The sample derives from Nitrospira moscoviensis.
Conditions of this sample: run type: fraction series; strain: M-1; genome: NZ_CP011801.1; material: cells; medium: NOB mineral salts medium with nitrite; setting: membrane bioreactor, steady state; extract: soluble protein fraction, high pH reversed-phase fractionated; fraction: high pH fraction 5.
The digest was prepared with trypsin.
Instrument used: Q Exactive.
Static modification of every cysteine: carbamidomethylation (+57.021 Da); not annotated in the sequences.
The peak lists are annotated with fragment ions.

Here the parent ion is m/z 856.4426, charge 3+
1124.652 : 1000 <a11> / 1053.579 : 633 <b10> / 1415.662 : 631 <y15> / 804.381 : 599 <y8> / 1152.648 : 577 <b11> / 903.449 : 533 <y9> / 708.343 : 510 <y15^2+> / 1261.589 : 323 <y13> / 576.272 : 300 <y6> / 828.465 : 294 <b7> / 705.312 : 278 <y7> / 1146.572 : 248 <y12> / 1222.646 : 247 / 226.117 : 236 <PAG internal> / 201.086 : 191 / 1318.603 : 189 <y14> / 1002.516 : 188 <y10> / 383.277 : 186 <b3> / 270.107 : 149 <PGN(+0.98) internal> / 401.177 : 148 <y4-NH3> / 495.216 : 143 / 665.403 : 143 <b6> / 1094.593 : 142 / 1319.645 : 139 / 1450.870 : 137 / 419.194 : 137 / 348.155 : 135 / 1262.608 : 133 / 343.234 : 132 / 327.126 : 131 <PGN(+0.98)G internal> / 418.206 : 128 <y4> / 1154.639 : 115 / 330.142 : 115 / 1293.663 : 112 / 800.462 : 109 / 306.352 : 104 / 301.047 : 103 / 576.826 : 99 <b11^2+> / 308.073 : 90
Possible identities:
- LLRPANYPAGVPGN(+0.98)GSVVVESAGGER, high, 98%
Modifications: deamidation on N14
Calculated monoisotopic mass: 2566.3140 Da
Error: -3.1 ppm
Species: Nitrospira moscoviensis
Stretches of unproven order: L1-R3, P4-N6, P8-G10, G15-S16, S21-A22, G23-R26